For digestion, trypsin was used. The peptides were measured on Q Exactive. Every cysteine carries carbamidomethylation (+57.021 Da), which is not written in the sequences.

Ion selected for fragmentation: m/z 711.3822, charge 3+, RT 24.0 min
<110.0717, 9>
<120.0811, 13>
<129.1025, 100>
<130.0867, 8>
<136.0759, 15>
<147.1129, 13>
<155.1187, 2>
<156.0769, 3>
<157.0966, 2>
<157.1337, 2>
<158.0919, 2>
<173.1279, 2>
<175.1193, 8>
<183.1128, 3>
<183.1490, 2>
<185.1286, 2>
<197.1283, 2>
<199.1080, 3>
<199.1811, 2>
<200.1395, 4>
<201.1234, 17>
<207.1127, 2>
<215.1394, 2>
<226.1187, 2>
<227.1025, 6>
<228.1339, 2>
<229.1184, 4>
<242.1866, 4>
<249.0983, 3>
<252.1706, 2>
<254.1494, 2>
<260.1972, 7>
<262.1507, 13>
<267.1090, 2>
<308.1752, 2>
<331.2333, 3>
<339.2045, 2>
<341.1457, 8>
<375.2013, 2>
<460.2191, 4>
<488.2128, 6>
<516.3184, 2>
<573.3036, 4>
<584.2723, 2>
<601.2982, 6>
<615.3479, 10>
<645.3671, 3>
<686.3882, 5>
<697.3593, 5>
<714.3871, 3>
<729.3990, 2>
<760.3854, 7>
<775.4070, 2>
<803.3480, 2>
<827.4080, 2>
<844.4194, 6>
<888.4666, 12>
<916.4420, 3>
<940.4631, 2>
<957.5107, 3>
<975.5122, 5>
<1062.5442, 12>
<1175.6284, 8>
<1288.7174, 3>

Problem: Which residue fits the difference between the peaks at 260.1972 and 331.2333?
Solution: The two peaks differ by 71.0361; this matches alanine (A), residue mass 71.0371.

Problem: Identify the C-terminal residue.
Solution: It is lysine (K).

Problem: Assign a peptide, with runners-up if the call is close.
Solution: DLKPENFLLSSKDENAALK
Conf.: confident, 99%

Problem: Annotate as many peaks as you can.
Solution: 120.08: F immonium, 129.10: y_1-H2O, 130.09: y_1-NH3, 147.11: y_1, 201.12: a_2, 229.12: b_2, 242.19: y_2-H2O, 260.20: y_2, 331.23: y_3, 339.20: b_3-H2O, 341.15: internal-PEN, 375.20: internal-NFL, 488.21: internal-PENF, 516.32: y_5, 601.30: internal-PENFL, 645.37: y_6, 697.36: b_6, 714.39: internal-PENFLL, 760.39: y_7, 775.41: y_14++, 827.41: b_7-NH3, 844.42: b_7, 888.47: y_8, 940.46: b_8-NH3, 957.51: b_8, 975.51: y_9, 1062.54: y_10, 1175.63: y_11, 1288.72: y_12

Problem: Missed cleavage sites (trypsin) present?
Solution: Missed cleavages: 1; C-terminal to K12.

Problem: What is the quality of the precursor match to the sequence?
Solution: The error is +4.1 ppm, given a calculated m/z of 711.3793.

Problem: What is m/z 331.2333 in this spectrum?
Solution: That peak, m/z 331.2333, is y_3: the last 3 residues (ALK), charge 1+.